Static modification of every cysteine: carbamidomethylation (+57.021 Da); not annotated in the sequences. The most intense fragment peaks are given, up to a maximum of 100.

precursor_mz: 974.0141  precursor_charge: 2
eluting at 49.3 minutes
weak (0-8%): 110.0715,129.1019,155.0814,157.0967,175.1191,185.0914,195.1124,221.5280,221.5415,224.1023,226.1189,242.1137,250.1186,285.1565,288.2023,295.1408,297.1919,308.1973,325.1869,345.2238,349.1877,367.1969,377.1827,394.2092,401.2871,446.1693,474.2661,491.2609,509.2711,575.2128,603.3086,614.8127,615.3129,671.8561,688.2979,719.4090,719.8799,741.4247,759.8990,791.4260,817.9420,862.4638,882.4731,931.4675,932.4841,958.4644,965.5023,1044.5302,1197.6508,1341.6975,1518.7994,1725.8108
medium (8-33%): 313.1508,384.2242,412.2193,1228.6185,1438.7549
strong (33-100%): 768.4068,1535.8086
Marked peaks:
  175.1191 y1
  288.2023 y2
  345.2238 y3
  474.2661 y4
  603.3086 y5
  1044.5302 y9
  1228.6185 y11
  614.8127 y11++
  1341.6975 y12
  1438.7549 y13
  719.8799 y13++
  1535.8086 y14
  768.4068 y14++
  817.9420 y15++
  185.0914 b2
  242.1137 b3
  313.1508 b4
  412.2193 b5
  509.2711 b6
  719.4090 b8
  759.8990 y14-NH3++
  224.1023 b3-H2O
  295.1408 b4-H2O
  394.2092 b5-H2O
  491.2609 b6-H2O
  157.0967 a2
  285.1565 a4
  384.2242 a5
  965.5023 precursor-NH3++
  155.0814 int PG
  195.1124 int PP
  226.1189 int PGA
  308.1973 int PPL
  325.1869 int PGAV
  615.3129 y11++ isotope
Leading candidate: SPGAVPPLPSPSKEEEGLR [near certain, 99%]
Chemical formula: C85H139N23O29
Monoisotopic mass: 1946.0109 Da
Precursor error: +1.4 ppm
Explained intensity: 86%
Cleavages seen: 13 of 18

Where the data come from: This sample is of Homo sapiens origin. The sample: material: kidney tissue; method: LC-MS/MS, Q Exactive HF. How were the ions fragmented? By HCD.